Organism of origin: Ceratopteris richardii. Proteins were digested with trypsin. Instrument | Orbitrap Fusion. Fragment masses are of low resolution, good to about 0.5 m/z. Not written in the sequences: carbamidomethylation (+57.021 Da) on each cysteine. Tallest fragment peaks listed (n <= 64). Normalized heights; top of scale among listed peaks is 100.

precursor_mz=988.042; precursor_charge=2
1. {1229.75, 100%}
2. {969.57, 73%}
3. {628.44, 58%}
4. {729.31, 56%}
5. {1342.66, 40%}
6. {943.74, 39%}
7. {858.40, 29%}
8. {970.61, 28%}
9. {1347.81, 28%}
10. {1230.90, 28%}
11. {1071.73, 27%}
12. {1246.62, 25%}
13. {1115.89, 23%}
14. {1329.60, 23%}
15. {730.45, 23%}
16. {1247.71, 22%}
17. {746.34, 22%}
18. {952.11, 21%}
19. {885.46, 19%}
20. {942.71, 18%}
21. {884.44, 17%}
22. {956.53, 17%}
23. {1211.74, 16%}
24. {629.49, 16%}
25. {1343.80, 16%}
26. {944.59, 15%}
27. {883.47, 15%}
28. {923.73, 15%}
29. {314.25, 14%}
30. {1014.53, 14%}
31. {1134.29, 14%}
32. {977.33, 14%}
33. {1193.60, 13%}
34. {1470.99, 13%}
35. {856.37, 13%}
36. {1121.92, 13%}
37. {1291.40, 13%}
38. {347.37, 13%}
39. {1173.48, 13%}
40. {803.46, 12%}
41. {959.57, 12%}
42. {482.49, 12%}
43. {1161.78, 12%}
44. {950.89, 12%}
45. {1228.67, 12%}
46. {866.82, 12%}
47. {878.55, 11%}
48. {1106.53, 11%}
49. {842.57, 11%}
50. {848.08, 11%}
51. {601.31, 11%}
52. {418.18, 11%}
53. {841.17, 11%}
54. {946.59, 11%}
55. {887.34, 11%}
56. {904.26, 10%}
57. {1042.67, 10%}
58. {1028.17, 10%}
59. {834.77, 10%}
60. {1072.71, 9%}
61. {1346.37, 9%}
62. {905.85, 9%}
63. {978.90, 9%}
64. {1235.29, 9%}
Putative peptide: LFDEQLGTQTLTPIASLK
Match probability: 99%
Formula: C89H147N21O29 | Explained intensity: 52% | Bond coverage: 11 of 17 | Observed mass: 1974.069 Da
Matched peaks: [(1229.75, "y12"), (628.44, "y6"), (729.31, "y7 or b6-NH3"), (1342.66, "y13"), (943.74, "y9"), (1347.81, "b12"), (1230.90, "y12 iso1"), (1071.73, "y10"), (1246.62, "b11"), (1329.60, "b12-H2O"), (1247.71, "b11 iso1"), (746.34, "b6"), (1211.74, "y12-H2O"), (629.49, "y6 iso1"), (1343.80, "y13 iso1"), (944.59, "y9 iso1"), (1014.53, "b9-H2O"), (1470.99, "y14"), (347.37, "y3"), (803.46, "b7"), (1228.67, "b11-H2O"), (842.57, "y8"), (418.18, "y4"), (887.34, "b8-NH3"), (904.26, "b8"), (1072.71, "y10 iso1")]